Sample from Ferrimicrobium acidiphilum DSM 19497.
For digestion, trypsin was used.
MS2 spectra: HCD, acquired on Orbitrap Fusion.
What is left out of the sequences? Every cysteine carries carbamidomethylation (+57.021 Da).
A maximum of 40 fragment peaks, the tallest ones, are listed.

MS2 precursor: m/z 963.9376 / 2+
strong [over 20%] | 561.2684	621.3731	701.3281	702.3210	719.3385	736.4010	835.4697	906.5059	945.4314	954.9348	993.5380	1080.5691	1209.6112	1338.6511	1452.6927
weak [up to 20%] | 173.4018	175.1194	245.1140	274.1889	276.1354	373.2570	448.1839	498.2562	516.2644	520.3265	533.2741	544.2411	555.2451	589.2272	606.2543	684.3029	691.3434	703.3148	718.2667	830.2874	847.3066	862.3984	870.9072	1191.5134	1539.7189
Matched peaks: y1 at 175.1194, y2 at 274.1889, y3 at 373.2570, y4 at 520.3265, y5 at 621.3731, y6 at 736.4010, y7 at 835.4697, y8 at 906.5059, y9 at 993.5380, y10 at 1080.5691, y11 at 1209.6112, y12 at 1338.6511, y13 at 1452.6927, y14 at 1539.7189, y17²⁺ at 870.9072, b7 at 589.2272, b8 at 718.2667, b9 at 847.3066, y17-NH3²⁺ at 862.3984, b9-NH3 at 830.2874, parent-H2O²⁺ at 954.9348
Suggested sequence: ADSGGSNEESSAVDTFVVR [0.99]
Chemical formula: C78H123N23O34; Mass error: +0.2 ppm; Bond coverage: 15 of 18; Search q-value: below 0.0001; Source protein: PspA-associated domain-containing protein (FEAC_03820, A0A0D8FYD5); Residues: 257-275; Stretches of unproven order: A1-D2, S3-G5